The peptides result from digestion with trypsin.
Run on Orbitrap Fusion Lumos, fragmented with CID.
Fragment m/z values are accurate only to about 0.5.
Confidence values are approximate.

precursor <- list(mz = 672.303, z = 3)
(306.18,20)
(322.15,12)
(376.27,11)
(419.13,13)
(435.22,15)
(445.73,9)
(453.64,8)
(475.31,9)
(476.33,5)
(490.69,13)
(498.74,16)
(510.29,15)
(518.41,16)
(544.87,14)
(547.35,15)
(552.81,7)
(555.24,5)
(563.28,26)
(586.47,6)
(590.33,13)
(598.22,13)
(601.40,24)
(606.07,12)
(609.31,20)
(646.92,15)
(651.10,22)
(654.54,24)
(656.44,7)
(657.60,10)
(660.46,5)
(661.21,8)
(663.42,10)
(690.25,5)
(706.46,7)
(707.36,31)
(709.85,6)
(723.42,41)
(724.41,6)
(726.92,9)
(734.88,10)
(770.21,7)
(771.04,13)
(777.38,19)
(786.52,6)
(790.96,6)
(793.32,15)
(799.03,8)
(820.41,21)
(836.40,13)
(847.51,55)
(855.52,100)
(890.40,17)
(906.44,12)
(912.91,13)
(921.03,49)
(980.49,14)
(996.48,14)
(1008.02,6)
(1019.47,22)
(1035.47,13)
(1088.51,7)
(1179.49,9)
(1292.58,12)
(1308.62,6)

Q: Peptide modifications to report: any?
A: Yes, this peptide carries a TMT 6/10/11-plex tag on the N-terminus, carbamidomethylation on C8, carbamidomethylation on C10 and oxidation on M13.

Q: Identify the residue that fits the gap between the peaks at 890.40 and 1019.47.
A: A difference of 129.07 is observed; it matches glutamate (E), residue mass 129.04.

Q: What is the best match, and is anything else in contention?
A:
1) (tmt)-DMGEDLEC(cam)LC(cam)QIM(ox)R | 0.95

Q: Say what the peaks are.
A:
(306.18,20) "none"
(322.15,12) "y2"
(376.27,11) "none"
(419.13,13) "none"
(435.22,15) "y3"
(445.73,9) "none"
(453.64,8) "none"
(475.31,9) "none"
(476.33,5) "none"
(490.69,13) "none"
(498.74,16) "y7++"
(510.29,15) "b7++"
(518.41,16) "none"
(544.87,14) "none"
(547.35,15) "none"
(552.81,7) "none"
(555.24,5) "none"
(563.28,26) "y4"
(586.47,6) "none"
(590.33,13) "b8++"
(598.22,13) "none"
(601.40,24) "none"
(606.07,12) "none"
(609.31,20) "none"
(646.92,15) "b9++"
(651.10,22) "none"
(654.54,24) "none"
(656.44,7) "none"
(657.60,10) "none"
(660.46,5) "none"
(661.21,8) "none"
(663.42,10) "none"
(690.25,5) "none"
(706.46,7) "y5-NH3"
(707.36,31) "none"
(709.85,6) "none"
(723.42,41) "y5"
(724.41,6) "y5 13C"
(726.92,9) "b10++"
(734.88,10) "none"
(770.21,7) "y12++"
(771.04,13) "none"
(777.38,19) "b5"
(786.52,6) "none"
(790.96,6) "b11++"
(793.32,15) "none"
(799.03,8) "none"
(820.41,21) "none"
(836.40,13) "y6"
(847.51,55) "b12++"
(855.52,100) "none"
(890.40,17) "b6"
(906.44,12) "none"
(912.91,13) "none"
(921.03,49) "b13++"
(980.49,14) "none"
(996.48,14) "y7"
(1008.02,6) "none"
(1019.47,22) "b7"
(1035.47,13) "none"
(1088.51,7) "none"
(1179.49,9) "b8"
(1292.58,12) "b9"
(1308.62,6) "none"

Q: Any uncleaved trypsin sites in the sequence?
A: Missed cleavages: none.

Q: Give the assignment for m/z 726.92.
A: m/z 726.92 is labelled b10++, which refers to the first 10 residues (DMGEDLECLC), charge 2+.

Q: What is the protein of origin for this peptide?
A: Eukaryotic translation initiation factor 4 gamma 2 (EIF4G2, P78344), residues 246 to 259.

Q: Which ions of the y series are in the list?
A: y2, y3, y4, y5, y6, y7 and y12.